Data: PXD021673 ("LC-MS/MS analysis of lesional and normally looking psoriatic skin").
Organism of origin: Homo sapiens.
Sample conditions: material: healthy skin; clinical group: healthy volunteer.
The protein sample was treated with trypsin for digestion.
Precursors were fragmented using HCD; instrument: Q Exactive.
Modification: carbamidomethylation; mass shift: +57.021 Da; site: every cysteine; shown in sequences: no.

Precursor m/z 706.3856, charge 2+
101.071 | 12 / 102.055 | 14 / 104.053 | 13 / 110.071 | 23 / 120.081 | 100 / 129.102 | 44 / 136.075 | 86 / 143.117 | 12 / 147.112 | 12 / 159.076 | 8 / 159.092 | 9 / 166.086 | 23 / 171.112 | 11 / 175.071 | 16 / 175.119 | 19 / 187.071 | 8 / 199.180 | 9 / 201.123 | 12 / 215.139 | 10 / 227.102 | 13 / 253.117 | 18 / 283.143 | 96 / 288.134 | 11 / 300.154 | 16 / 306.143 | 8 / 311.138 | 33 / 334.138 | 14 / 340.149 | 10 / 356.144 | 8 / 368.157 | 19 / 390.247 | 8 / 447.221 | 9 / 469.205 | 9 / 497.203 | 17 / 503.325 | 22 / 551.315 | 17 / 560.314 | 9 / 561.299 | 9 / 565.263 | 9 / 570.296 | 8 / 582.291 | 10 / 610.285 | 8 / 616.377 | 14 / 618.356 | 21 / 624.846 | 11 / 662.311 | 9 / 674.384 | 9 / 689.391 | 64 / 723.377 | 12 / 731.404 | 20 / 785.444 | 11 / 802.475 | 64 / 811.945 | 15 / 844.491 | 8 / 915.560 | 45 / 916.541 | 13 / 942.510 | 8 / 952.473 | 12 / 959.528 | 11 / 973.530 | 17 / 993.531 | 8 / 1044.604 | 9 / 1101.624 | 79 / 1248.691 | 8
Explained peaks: y1+ at 147.112 | y3+ at 390.247 | y4+ at 503.325 | y5+ at 618.356 | y6+ at 689.391 | y7+ at 802.475 | y8+ at 915.560 | y9+ at 1044.604 | y10+ at 1101.624 | y10++ at 551.315 | y11+ at 1248.691 | y11++ at 624.846 | b2+ at 311.138 | b3+ at 368.157 | b4+ at 497.203 | b5+ at 610.285 | y1-H2O+ at 129.102 | y7-NH3+ at 785.444 | a2+ at 283.143 | a4+ at 469.205 | a5+ at 582.291 | int. GE-CO at 159.076 | int. GE at 187.071 | int. LS at 201.123 | int. GEL at 300.154 | int. FGE at 334.138 | int. FGEL at 447.221 | immonium E at 102.055 | immonium F at 120.081 | immonium Y at 136.075
Peptide: YFGELLADLSRK
Match confidence: 0.99
Modified residues: none
Formula: C65H102N16O19
Calculated mass: 1410.7507 Da
Precursor error: +4.2 ppm
Explained intensity: 68%
Organism: Homo sapiens
Measured neutral mass: 1410.757 Da
Order not shown by the fragments: S10-R11